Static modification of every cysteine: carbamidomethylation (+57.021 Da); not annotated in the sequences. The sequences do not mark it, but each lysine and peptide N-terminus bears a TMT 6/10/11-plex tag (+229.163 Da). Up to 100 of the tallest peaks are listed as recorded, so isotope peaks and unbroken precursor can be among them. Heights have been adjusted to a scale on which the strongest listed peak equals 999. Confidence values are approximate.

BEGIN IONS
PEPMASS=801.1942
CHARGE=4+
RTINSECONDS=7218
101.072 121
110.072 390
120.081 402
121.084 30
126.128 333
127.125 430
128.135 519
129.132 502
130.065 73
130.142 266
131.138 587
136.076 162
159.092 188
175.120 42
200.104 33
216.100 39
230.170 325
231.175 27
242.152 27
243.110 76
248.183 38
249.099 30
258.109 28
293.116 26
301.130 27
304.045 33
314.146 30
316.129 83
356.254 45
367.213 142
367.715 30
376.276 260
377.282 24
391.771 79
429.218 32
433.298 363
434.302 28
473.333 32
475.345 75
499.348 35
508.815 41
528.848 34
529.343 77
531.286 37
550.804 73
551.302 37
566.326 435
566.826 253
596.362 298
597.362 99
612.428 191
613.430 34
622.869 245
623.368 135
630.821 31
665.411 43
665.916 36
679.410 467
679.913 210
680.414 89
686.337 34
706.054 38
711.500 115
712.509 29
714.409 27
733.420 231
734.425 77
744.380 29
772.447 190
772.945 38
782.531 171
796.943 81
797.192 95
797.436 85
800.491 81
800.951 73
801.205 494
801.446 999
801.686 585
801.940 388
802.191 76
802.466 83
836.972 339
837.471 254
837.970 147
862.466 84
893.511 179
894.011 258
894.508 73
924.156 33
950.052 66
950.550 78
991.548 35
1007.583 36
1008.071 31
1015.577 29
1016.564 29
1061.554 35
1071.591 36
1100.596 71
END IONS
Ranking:
1) SVGGKEDLIWELLNQAQEHYGK (confidence 99%)
Molecular formula: C136[13C]12H232N33[15N]3O42
Theoretical neutral mass: 3200.7438 Da
Matched intensity: 65%
Bond coverage: 14 of 21
From protein: Serotransferrin (TF, A0ABI7XZV6)
Position in protein: 279-300
Taxon: Felis catus
Observed mass: 3200.748 Da
Residues the ladder does not order: S1-E6, N14-Q15, A16-Q17
Assignments: immonium Q at 101.072, immonium H at 110.072, reporter at 126.128, reporter at 127.125, reporter at 128.135, reporter at 129.132, reporter at 130.142, reporter at 131.138, immonium Y at 136.076, immonium W at 159.092, internal QA at 200.104, tag ion at 230.170, tag ion 13C at 231.175, internal NQ at 243.110, internal QE at 258.109, internal HY at 301.130, internal NQA at 314.146, internal WE at 316.129, y4++ at 367.213, y4++ 13C at 367.715, y1 at 376.276, y1 13C at 377.282, y2 at 433.298, y2 13C at 434.302, b6++ at 508.815, y7++ at 531.286, b7++ at 566.326, b7++ 13C at 566.826, y3 at 596.362, y3 13C at 597.362, b8++ at 622.869, b8++ 13C at 623.368, b9++ at 679.410, b9++ 13C at 679.913, b9++ 13C2 at 680.414, y4 at 733.420, y4 13C at 734.425, b10++ at 772.447, b10++ 13C at 772.945, prec-NH3++++ at 796.943, prec-NH3++++ 13C at 797.192, b11++ at 836.972, b11++ 13C at 837.471, b11++ 13C2 at 837.970, y5 at 862.466, b12++ at 893.511, b12++ 13C at 894.011, b12++ 13C2 at 894.508, b13++ at 950.052, b13++ 13C at 950.550, y7 at 1061.554

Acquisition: The sample was taken from Felis catus. Sample details: material: serum. The peptides come from proteins digested with trypsin. Mass spectrometer used: Q Exactive.